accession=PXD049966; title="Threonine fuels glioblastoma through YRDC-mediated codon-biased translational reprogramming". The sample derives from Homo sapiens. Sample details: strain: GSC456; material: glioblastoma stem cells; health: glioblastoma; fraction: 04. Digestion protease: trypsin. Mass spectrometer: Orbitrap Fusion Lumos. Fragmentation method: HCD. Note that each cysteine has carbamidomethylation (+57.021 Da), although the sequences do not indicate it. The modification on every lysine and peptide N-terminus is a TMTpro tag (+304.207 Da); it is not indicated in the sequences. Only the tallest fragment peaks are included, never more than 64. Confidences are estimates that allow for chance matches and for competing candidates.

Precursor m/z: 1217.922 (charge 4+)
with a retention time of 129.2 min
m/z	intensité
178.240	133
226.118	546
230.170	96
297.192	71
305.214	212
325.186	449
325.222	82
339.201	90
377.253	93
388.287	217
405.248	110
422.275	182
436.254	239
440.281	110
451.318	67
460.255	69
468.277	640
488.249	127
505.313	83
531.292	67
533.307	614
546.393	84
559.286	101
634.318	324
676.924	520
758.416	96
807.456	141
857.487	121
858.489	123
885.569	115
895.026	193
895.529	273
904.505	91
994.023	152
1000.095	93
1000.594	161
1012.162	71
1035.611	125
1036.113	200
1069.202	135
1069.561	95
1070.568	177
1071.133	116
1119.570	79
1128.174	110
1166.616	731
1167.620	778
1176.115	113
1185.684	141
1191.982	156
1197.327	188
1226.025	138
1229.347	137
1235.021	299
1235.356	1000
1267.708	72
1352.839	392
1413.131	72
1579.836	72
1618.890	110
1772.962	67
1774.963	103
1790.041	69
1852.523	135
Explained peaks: 634.318 -> y6 | 1069.561 -> y10 | 1166.616 -> y11 | 468.277 -> b1 | 807.456 -> b4 | 1352.839 -> b6 | 676.924 -> b6++ | 1790.041 -> b10 | 895.529 -> b10++ | 1000.594 -> b12++ | 1036.113 -> b13++ | 1128.174 -> b15++ | 1185.684 -> b16++ | 1197.327 -> b24+++ | 1235.021 -> b25+++ | 440.281 -> a1 | 325.186 -> int(PQV) | 339.201 -> int(QPL) | 405.248 -> int(LPPP) | 436.254 -> int(PPLQ) | 488.249 -> int(PQVY) | 533.307 -> int(PPPLQ) | 559.286 -> int(PQVYA) | 885.569 -> int(PLEIK) | 305.214 -> cleaved tag | 1167.620 -> y11 iso1 | 1235.356 -> b25+++ iso1
Putative peptide: YPLEIKPPN[Deamidated]QPLAAIDSENVENDKLPPPLQPQVYAG [about even, 60%]; or YPLEIKPPNQ[Deamidated]PLAAIDSENVENDKLPPPLQPQVYAG [less likely, 20%]; or YPLEIKPPNQPLAAIDSENVENDKLPPPLQPQVYAG selected as M+1 [less likely, 5%]
Protein match: Rab5 GDP/GTP exchange factor (RABGEF1, Q9UJ41)
Precursor neutral mass: 4867.659 Da